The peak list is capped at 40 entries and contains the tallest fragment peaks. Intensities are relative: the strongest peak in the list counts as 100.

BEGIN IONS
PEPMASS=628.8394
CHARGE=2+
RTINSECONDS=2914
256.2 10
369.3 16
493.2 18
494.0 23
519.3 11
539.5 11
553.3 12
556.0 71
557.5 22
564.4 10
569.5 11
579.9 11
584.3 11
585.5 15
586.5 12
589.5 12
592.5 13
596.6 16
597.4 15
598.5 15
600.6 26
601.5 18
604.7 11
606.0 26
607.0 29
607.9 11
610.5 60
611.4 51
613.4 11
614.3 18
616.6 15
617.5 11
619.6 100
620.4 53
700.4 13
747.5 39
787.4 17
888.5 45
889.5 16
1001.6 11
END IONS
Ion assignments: 553.3 y4, 700.4 y5 +F, 787.4 y6 +S, 888.5 y7 +T, 1001.6 y8 +I, 256.2 b3 +AAL, 369.3 b4 +I, 557.5 b6 +TS, 539.5 b6-H2O, 619.6 precursor-H2O(2+), 889.5 y7+i
Top candidate: AALITSFC(cam)VFK, probability 99%
Formula: C59H93N13O15S
Theoretical neutral mass: 1255.6635 Da
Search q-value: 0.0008
Observed mass: 1255.664 Da
Order taken from the database: A1-L3, C8-K11

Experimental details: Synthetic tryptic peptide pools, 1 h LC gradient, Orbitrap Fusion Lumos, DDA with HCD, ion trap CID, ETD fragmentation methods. Experimental condition: run type: standard; material: synthetic tryptic peptide pool. Fragmentation mode: CID. Expect fragment mass errors of up to 0.5 m/z. Material: synthetic peptides.